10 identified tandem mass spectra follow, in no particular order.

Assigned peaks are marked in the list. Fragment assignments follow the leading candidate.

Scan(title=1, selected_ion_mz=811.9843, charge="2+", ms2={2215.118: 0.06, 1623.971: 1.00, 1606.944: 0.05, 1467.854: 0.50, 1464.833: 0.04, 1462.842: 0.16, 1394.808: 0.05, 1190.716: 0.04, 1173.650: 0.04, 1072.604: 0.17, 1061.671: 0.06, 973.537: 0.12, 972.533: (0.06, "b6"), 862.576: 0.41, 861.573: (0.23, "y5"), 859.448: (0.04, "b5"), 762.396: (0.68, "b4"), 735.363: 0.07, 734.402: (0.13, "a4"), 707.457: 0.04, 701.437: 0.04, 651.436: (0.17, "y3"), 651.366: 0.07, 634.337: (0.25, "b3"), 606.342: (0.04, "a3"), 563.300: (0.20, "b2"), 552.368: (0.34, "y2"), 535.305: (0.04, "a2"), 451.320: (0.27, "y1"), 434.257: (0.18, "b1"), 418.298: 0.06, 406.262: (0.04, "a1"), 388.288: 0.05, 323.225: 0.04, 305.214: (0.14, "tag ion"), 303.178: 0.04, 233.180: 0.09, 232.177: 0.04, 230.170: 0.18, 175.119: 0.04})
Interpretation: [+304.2071]-EEAQPLVTK[+304.2071] - 0.99
Mass error: +0.3 ppm; Explained intensity: 45%; Precursor neutral mass: 1621.954 Da; Order not shown by the fragments: none

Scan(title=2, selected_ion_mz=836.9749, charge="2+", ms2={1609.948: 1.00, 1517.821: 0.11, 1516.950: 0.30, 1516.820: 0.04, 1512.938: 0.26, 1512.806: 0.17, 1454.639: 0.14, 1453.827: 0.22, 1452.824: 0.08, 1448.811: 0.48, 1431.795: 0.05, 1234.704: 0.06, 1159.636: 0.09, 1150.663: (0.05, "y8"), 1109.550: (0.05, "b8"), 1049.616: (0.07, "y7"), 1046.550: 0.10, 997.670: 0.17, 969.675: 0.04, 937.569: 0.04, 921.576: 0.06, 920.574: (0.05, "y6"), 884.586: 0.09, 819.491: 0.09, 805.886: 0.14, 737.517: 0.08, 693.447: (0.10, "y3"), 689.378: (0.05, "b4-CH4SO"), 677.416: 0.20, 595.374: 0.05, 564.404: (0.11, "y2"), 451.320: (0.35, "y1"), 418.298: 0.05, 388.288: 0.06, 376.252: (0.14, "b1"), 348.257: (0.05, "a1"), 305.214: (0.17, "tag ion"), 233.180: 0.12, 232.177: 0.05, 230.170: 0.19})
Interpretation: [+304.2071]-AM[+15.9949]TEGGIELK[+304.2071] - 0.99
Mass error: -0.6 ppm; Explained intensity: 21%; Precursor neutral mass: 1671.935 Da; Order not shown by the fragments: G5-I7

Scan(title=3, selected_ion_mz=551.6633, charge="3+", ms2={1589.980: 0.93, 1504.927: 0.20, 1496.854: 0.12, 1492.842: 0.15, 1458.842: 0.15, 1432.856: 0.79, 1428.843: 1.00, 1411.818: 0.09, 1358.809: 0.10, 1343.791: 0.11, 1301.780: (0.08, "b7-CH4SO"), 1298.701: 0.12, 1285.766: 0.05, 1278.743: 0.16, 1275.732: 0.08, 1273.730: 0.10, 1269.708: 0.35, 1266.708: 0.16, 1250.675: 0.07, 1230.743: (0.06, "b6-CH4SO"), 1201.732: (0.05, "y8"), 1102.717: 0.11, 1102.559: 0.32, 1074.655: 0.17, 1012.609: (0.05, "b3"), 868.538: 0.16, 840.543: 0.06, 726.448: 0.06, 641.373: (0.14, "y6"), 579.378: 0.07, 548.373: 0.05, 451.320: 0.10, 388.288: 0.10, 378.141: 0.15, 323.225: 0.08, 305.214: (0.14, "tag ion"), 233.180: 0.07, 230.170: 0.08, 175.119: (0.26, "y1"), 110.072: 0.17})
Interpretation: [+304.2071]-M[+15.9949]QK[+304.2071]PNAAIR - 0.90
Mass error: -0.5 ppm; Explained intensity: 11%; Precursor neutral mass: 1651.968 Da; Order not shown by the fragments: Q2-K3, P4-I8

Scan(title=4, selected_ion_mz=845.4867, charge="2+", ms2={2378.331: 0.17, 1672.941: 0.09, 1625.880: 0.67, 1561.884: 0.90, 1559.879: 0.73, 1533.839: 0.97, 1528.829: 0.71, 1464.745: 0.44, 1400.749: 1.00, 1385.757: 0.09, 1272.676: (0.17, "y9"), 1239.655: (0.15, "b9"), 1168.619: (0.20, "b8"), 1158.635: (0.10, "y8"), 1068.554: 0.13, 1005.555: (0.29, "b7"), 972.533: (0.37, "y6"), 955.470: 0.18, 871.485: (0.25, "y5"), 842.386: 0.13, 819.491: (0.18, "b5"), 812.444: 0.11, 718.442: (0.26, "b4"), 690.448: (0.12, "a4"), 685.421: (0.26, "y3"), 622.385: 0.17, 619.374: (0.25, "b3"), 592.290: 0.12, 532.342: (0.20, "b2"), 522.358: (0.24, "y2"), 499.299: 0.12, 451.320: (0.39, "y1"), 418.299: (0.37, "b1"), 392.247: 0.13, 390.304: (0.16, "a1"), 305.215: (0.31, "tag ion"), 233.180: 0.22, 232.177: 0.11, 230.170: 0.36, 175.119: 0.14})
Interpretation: [+304.2071]-LNSVTGEYAK[+304.2071] - 0.99
Mass error: -0.3 ppm; Explained intensity: 36%; Precursor neutral mass: 1688.959 Da; Order not shown by the fragments: G6-E7

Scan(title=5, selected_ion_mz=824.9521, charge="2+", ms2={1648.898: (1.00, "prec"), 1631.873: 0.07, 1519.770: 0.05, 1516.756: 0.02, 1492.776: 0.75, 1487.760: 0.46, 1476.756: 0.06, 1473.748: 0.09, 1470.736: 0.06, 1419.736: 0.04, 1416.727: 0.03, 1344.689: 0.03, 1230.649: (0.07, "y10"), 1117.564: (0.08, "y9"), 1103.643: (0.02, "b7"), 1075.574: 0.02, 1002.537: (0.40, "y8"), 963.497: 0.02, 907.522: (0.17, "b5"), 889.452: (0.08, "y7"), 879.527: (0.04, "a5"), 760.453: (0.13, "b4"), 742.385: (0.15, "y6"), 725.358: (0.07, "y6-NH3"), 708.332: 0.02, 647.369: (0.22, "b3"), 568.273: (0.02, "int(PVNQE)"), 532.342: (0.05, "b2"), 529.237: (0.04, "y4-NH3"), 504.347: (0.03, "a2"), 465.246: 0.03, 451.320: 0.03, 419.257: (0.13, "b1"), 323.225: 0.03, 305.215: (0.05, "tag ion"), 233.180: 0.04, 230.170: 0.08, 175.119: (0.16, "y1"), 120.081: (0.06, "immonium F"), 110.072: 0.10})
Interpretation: [+304.2071]-NIDLFPVNQER - 0.99
Mass error: -0.5 ppm; Explained intensity: 59%; Precursor neutral mass: 1647.890 Da; Order not shown by the fragments: P6-V7, N8-E10

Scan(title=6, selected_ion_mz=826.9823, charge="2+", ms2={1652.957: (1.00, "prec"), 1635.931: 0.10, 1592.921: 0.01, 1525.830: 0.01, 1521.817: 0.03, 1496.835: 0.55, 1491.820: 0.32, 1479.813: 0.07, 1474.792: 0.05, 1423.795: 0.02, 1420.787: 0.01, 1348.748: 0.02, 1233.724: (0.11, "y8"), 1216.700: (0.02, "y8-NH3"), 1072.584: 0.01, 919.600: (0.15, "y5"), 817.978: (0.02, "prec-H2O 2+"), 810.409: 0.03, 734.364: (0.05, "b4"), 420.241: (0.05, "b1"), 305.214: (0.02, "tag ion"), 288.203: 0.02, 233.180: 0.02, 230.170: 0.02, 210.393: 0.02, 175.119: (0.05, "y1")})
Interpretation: [+304.2071]-DQADK[+304.2071]VNVR - 0.90
Mass error: -0.1 ppm; Explained intensity: 52%; Precursor neutral mass: 1651.950 Da; Order not shown by the fragments: Q2-D4, K5-V8

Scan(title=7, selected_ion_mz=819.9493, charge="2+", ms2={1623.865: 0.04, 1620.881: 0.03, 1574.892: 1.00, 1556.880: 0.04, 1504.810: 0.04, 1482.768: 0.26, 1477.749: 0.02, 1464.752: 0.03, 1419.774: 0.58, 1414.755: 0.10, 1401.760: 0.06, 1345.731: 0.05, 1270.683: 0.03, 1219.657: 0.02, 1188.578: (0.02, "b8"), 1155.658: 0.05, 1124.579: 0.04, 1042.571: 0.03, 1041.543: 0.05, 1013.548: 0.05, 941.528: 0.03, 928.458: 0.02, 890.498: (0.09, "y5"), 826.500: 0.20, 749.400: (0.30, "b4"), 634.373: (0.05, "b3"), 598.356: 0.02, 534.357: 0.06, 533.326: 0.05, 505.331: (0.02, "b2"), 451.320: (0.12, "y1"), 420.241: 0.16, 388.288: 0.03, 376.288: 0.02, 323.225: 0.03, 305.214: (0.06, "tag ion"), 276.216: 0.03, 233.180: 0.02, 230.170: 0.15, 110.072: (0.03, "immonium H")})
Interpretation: [+304.2071]-ISEDSSQHK[+304.2071] - 0.95
Mass error: -1.8 ppm; Explained intensity: 17%; Precursor neutral mass: 1637.884 Da; Order not shown by the fragments: I1-S2, S5-H8

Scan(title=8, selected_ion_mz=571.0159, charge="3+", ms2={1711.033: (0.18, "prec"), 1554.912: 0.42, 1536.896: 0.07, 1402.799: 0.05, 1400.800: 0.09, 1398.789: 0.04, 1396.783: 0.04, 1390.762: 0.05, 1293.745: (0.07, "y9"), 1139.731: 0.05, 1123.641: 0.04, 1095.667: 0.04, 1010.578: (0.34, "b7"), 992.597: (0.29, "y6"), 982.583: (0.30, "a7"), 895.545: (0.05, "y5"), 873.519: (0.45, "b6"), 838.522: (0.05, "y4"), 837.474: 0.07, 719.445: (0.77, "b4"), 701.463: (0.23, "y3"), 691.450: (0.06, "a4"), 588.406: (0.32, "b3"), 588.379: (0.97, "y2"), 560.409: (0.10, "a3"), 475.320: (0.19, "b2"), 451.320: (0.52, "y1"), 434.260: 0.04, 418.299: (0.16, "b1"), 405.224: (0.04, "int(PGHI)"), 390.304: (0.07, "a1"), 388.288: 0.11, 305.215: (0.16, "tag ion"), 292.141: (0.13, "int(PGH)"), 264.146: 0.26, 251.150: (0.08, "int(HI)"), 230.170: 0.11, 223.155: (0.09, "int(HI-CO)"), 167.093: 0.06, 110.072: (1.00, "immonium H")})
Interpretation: [+304.2071]-IGIMPGHIHK[+304.2071] - 0.99
Mass error: -0.1 ppm; Explained intensity: 81%; Precursor neutral mass: 1710.026 Da; Order not shown by the fragments: none

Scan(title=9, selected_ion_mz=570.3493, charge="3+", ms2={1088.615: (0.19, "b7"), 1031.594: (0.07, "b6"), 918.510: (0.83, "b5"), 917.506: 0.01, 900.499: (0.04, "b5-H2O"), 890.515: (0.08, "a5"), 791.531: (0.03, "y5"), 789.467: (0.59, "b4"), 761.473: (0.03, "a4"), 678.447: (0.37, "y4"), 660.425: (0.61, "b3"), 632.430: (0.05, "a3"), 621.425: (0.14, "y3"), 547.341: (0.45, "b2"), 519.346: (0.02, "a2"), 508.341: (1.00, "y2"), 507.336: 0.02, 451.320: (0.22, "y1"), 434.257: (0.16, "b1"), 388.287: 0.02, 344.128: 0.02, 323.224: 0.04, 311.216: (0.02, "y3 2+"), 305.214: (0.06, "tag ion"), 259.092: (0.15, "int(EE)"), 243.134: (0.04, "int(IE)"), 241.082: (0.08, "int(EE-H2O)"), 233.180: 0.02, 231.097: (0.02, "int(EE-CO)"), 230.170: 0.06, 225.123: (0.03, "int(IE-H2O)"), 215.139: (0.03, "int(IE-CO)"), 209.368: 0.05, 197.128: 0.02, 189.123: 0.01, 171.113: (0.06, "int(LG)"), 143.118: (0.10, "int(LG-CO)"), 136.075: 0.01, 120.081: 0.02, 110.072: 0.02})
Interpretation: [+304.2071]-ELIEELGLGK[+304.2071] - 0.99
Mass error: -0.4 ppm; Explained intensity: 94%; Precursor neutral mass: 1708.026 Da; Order not shown by the fragments: none

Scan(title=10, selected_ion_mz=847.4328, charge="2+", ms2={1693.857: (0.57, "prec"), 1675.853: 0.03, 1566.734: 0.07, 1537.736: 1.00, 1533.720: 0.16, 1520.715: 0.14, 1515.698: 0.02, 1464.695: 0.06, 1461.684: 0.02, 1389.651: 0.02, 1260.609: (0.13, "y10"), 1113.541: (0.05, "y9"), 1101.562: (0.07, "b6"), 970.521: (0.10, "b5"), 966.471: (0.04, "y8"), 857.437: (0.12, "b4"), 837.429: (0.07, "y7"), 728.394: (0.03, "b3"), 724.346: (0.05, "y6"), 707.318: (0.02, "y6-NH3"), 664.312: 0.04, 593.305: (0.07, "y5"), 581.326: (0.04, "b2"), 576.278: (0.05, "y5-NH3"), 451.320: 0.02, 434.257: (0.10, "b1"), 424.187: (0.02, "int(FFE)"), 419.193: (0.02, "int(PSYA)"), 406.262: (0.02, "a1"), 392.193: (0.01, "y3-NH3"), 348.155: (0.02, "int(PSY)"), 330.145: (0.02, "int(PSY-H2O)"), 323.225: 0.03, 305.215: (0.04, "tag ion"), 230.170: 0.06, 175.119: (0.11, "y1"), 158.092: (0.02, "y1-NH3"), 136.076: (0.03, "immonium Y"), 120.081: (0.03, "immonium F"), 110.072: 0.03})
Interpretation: [+304.2071]-EFFEIMPSYAR - 0.99
Mass error: +0.3 ppm; Explained intensity: 52%; Precursor neutral mass: 1692.851 Da; Order not shown by the fragments: P7-A10

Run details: The material is from Python bivittatus. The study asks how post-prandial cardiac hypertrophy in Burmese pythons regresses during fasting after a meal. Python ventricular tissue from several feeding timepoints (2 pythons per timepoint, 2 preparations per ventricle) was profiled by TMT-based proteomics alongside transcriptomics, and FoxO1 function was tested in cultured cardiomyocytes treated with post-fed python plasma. Peptides were produced with trypsin as the protease. Which instrument? Q Exactive HF-X. The software merged each recognised isotope cluster into one peak at charge 1.